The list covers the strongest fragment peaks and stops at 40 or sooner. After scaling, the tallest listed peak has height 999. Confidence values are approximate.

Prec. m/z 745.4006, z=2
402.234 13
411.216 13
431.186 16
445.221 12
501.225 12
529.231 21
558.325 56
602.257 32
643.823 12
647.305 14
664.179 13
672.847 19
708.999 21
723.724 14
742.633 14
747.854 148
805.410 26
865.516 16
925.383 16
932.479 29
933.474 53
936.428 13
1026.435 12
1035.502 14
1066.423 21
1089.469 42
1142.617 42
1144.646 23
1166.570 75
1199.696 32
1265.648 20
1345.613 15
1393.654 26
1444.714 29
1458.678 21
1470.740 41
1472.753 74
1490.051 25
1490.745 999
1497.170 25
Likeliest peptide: NRC(+57.02)PPPPLPINSK (good)
Error: -0.3 ppm
Explained intensity: 8%
From protein: Coagulation factor XIII B chain (F13B, P05160)
Protein positions: 272-284
Order not fixed by the main ion series: N1-C3, P6-L8, P9-I10, N11-K13
Ions assigned: y5 at 558.33, y8 at 865.52, b3 at 431.19, b8 at 932.48, b10 at 1142.62

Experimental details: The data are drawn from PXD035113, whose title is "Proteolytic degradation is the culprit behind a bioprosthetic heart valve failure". Sample origin: Homo sapiens. Leaflet tissue homogenised in T-PER with protease inhibitors, acetone precipitation, urea, DTT/iodoacetamide, trypsin digestion, C18 ZipTip desalting; nanoUHPLC C18 (Bruker Fifteen column), timsTOF Pro DDA-PASEF, positive mode. Peptides were produced with trypsin as the protease.